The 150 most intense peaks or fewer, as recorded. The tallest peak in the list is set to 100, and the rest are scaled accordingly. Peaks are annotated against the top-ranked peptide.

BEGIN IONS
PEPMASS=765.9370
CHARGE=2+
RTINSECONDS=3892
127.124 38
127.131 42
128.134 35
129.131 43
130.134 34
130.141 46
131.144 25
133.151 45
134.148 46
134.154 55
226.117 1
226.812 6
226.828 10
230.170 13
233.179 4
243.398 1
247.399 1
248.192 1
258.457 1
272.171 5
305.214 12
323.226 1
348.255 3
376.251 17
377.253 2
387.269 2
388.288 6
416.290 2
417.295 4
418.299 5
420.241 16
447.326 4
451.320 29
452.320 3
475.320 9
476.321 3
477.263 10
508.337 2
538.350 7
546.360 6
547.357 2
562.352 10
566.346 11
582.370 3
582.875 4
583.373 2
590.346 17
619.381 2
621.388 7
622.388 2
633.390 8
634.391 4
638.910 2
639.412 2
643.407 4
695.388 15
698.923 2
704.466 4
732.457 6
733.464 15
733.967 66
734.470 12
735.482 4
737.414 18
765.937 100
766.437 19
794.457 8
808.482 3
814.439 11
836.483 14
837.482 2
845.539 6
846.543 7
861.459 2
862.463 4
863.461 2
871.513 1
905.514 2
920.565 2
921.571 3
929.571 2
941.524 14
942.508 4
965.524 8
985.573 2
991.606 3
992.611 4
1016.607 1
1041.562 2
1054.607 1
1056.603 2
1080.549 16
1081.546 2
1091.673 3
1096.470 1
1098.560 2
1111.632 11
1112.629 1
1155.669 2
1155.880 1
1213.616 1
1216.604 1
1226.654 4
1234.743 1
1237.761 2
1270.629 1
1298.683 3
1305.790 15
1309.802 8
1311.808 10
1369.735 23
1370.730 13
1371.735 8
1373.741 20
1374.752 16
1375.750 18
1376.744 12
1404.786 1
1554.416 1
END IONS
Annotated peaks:
mz,ion
765.937,parent^2
134.154,reporter ion
134.148,reporter ion
130.141,reporter ion
133.151,reporter ion
129.131,reporter ion
127.131,reporter ion
127.124,reporter ion
128.134,reporter ion
130.134,reporter ion
451.320,y1
131.144,reporter ion
766.437,parent^2 isotope
737.414,b4
590.346,b3
420.241,b1
1080.549,b7
695.388,y3
941.524,y5
836.483,b5
305.214,whole tag
1111.632,y7
566.346,y2
562.352,a3
477.263,b2
965.524,b6
794.457,y4
452.320,y1 isotope
808.482,a5
837.482,b5 isotope
1081.546,b7 isotope
1112.629,y7 isotope
1054.607,y6
Hits:
1) [+304.2071]-DGIFVEDK[+304.2071] [almost certain]
Chemical formula: C57[13C]14H113N11[15N]4O21
Precursor error: +0.5 ppm
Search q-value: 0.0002
Measured neutral mass: 1529.859 Da
Order not fixed by the main ion series: none
Looks chimeric with: [+304.2071]-AVASVLM[+15.9949]SK[+304.2071]/2 at m/z 765.46, with b2 475.320, y2 538.350, b3 546.360, b4 633.390, b5 732.457, b6 845.539

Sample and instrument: Proteolysis was carried out with trypsin. The instrument used was Orbitrap Fusion Lumos.